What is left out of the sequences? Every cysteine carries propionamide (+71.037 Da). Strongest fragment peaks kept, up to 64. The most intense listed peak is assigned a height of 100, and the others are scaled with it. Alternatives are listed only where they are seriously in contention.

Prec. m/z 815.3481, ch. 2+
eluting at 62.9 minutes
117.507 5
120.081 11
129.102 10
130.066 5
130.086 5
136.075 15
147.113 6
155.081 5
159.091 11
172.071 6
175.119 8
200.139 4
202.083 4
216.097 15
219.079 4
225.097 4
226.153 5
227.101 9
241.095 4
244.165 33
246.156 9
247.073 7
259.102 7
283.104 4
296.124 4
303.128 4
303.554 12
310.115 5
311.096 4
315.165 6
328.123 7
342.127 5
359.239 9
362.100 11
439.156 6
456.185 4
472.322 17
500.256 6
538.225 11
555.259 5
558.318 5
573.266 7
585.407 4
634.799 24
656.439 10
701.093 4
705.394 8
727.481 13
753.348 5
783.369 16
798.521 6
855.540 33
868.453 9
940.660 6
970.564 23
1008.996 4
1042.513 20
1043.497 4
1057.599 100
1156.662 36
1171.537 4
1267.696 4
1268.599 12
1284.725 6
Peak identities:
147.113	y1 +K
244.165	y2 +P
558.318	y5 +NSL
705.394	y6 +F
868.453	y7 +Y
1042.513	y8 +C
1171.537	y9 +E
1268.599	y10 +P
634.799	y10²⁺
247.073	b2 +MD
362.100	b3 +D
129.102	y1-H2O
130.086	y1-NH3
226.153	y2-H2O
219.079	a2
315.165	int NSL
342.127	int DPE
120.081	imm(F)
136.075	imm(Y)
What it could be:
  MDDPECYFNSLPK: 0.99
Modifications: only the fixed ones
Chemical formula: C71H104N16O24S2
Calculated mass: 1628.6851 Da
Matched intensity: 30%
Measured neutral mass: 1628.682 Da
Order not shown by the fragments: M1-D2, N9-L11

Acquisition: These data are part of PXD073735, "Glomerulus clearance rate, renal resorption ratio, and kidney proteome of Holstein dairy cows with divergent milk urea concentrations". Sample species: Bos taurus. Sample details: strain: German Holstein; material: kidney cortex and medulla; medium: total mixed ration, 15% crude protein. Protein cleavage by trypsin. Spectrometer: Q Exactive HF.